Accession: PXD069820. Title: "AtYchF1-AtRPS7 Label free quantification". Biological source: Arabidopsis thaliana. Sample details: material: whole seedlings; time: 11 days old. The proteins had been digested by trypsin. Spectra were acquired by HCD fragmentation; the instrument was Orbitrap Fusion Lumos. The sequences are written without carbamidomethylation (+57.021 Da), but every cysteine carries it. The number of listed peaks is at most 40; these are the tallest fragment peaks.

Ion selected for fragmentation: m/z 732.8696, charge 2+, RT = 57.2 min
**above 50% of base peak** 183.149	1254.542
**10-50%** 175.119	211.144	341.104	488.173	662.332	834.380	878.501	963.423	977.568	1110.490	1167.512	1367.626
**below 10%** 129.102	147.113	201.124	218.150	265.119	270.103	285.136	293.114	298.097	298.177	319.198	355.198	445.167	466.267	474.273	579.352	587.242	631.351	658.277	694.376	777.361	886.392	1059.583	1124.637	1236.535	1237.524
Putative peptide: [+43.0058]-CHFVAIDIFTAK (strong, 90%)
Modifications: carbamylation on the N-terminus
Elemental formula: C67H101N17O18S
Calculated monoisotopic mass: 1463.7231 Da
Mass error: +1.0 ppm
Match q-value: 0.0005
Order not shown by the fragments: none
Fragment matches:
y1-H2O 129.102
y1 147.113
y2-NH3 201.124
y2 218.150
y3 319.198
b2 341.104
y4 466.267
b3 488.173
y5 579.352
b4 587.242
y11++ 631.351
b5 658.277
y6 694.376
y8 878.501
b7 886.392
y9 977.568
y10 1124.637